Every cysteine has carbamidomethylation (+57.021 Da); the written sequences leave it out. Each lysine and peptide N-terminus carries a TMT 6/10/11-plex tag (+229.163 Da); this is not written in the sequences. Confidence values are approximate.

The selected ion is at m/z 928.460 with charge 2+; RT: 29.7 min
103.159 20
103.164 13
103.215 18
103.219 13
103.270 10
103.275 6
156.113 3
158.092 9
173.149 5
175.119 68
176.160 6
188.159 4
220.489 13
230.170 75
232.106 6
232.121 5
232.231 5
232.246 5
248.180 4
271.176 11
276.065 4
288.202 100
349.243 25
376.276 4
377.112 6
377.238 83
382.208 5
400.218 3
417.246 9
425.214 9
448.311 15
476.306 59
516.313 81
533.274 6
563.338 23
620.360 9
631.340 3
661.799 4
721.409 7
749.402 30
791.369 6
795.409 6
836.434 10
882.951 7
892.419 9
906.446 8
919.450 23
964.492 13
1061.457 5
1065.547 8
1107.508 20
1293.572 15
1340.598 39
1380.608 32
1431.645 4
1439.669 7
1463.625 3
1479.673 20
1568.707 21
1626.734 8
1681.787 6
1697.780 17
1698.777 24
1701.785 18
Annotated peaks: 175.12 = y1; 288.20 = y2; 417.25 = y3; 516.31 = y4; 631.34 = y5; 791.37 = y6; 892.42 = y7; 1107.51 = y9; 1293.57 = y11; 1380.61 = y12; 1479.67 = y13; 377.24 = b1; 476.31 = b2; 563.34 = b3; 620.36 = b4; 749.40 = b5; 836.43 = b6; 964.49 = b7; 1065.55 = b8; 1340.60 = b10; 1439.67 = b11; 1568.71 = b12; 1681.79 = b13; 158.09 = y1-NH3; 271.18 = y2-NH3; 400.22 = y3-NH3; 349.24 = a1; 448.31 = a2; 721.41 = a5; 919.45 = precursor-H2O^2; 276.07 = int. CD; 377.11 = int. TCD; 230.17 = tag ion
Interpretation: FVSGESQTCDVEIR
Probability: 99%
Modified residues: only the fixed ones
Molecular formula: C75[13C]4H127N20[15N]O28S
Calculated mass: 1854.8985 Da
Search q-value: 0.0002
Residues the ladder does not order: none

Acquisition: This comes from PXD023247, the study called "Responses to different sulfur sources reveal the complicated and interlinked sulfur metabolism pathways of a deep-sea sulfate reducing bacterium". Sample organism: Oceanidesulfovibrio marinus. Conditions of this sample: run type: fraction series; strain: CS1; material: cells. Proteins were digested with trypsin. These are HCD spectra acquired on Q Exactive Plus.